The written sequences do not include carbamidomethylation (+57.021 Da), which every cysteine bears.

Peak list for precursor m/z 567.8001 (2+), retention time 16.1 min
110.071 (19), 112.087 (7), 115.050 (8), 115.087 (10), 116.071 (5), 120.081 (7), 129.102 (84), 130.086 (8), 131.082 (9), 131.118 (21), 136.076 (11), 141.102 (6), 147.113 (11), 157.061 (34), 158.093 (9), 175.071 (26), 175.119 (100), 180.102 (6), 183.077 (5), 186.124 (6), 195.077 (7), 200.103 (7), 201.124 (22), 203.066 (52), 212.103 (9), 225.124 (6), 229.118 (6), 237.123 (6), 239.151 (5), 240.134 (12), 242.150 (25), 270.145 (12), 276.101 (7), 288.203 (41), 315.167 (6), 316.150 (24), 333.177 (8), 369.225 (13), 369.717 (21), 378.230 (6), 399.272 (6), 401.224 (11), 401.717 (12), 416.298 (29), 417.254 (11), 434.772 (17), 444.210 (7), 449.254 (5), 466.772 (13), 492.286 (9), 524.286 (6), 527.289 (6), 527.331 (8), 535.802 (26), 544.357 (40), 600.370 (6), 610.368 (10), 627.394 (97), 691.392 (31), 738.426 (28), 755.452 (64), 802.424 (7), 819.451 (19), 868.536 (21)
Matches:
#1 SDLQM(+15.99)QKIR: 99%
Molecular formula: C46H83N15O16S
Precursor error: -0.6 ppm
Share of listed intensity explained: 57%
Backbone bonds with an ion: 8 of 8
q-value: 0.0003
Organism: Homo sapiens
Residues whose order the peaks leave open: none
Identified fragments: 175.119 [y1] | 627.394 [y5-CH4SO] | 755.452 [y6-CH4SO] | 203.066 [b2] | 288.203 [y2] | 544.357 [y4] | 691.392 [y5] | 416.298 [y3] | 535.802 [precursor-CH4SO(2+)] | 175.071 [a2] | 316.150 [b3] | 868.536 [y7-CH4SO] | 819.451 [y6] | 434.772 [y7-CH4SO(2+)] | 466.772 [y7(2+)] | 401.717 [y6-NH3(2+)] | 492.286 [y8-CH4SO(2+)] | 158.093 [y1-NH3] | 527.331 [y4-NH3] | 444.210 [b4] | 802.424 [y6-NH3] | 112.087 [immonium R-NH3] | 524.286 [y8(2+)] | 399.272 [y3-NH3]

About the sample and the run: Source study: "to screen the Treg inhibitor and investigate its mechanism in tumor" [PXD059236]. This one is from Homo sapiens. The sample: strain: HEK293T expressing RUNX1-Clu-Myc; genotype: overexpression of RUNX1-Clu-Myc; treatment: MG132 then Lanatoside C; dose: MG132 5 µM; time: MG132 1 h, then Lanatoside C 6 h. The peptides come from proteins digested with trypsin. The instrument in this experiment was Orbitrap Fusion Lumos; ions were fragmented by HCD.